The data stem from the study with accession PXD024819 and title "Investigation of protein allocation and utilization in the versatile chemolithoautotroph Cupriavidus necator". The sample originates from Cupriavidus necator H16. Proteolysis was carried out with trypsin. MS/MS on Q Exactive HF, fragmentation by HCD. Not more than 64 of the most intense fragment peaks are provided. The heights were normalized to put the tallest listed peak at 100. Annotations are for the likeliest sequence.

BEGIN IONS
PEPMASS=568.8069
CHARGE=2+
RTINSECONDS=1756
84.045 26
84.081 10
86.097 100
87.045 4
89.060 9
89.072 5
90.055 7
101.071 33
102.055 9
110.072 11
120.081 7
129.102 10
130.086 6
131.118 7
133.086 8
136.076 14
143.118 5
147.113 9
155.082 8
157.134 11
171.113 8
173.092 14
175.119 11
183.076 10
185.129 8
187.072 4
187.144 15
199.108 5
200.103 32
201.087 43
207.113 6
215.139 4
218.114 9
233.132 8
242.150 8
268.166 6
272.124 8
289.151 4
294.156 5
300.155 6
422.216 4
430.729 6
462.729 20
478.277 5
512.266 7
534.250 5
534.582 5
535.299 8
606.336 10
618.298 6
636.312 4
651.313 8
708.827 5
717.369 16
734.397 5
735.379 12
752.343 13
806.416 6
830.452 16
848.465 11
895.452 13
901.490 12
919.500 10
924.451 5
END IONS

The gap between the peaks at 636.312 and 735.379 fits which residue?
The difference is 99.067, which corresponds to valine (V), residue mass 99.068.

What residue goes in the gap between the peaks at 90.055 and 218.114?
Spacing 128.059 -> glutamine (Q), residue mass 128.059.

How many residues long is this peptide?
Peptide length = 11 residues.

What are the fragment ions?
90.055 is y1 | 218.114 is y2 | 289.151 is y3 | 201.087 is b2 | 636.312 is b6 | 735.379 is b7 | 848.465 is b8 | 919.500 is b9 | 200.103 is y2-H2O | 272.124 is y3-NH3 | 806.416 is y8-NH3 | 183.076 is b2-H2O | 618.298 is b6-H2O | 717.369 is b7-H2O | 830.452 is b8-H2O | 901.490 is b9-H2O | 102.055 is a1 | 173.092 is a2 | 157.134 is int(AI-CO) | 185.129 is int(AI) | 242.150 is int(IQ) | 294.156 is int(GHV) | 422.216 is int(QGHV) | 84.045 is Imm-E-H2O | 86.097 is Imm-L/I | 101.071 is Imm-Q | 110.072 is Imm-H

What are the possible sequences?
EAIQGHVLAQA (confident, 99%)

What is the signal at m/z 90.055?
The annotation at m/z 90.055 is y1, which stands for the last residue (A), charge 1+.

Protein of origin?
Phospholipid-binding protein (H16_A0492, Q0KEC9), residues 191 to 201.

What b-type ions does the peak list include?
b2, b6, b7, b8 and b9.